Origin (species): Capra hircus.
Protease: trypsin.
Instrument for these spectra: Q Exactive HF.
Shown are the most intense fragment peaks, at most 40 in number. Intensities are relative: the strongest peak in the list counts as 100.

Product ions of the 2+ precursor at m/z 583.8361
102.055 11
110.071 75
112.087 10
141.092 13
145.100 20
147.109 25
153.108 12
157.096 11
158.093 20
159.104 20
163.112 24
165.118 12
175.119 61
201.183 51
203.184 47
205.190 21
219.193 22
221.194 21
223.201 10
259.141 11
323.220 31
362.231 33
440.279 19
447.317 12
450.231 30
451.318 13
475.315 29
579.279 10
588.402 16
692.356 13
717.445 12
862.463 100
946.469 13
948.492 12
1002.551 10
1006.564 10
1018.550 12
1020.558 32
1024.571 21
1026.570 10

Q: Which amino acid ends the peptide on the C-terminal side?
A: The residue is arginine (R).

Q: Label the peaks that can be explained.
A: [(175.119, "y1 +R"), (450.231, "y4 +SST"), (579.279, "y5 +E"), (692.356, "y6 +L"), (362.231, "b1 +(+304.21)-G"), (475.315, "b2 +L"), (588.402, "b3 +L"), (717.445, "b4 +E"), (158.093, "y1-NH3"), (259.141, "y2-NH3"), (102.055, "immonium E"), (112.087, "immonium R-NH3")]

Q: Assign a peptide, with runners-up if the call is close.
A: (+304.21)-GLLESSTR (0.99)

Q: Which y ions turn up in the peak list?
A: y1, y4, y5 and y6.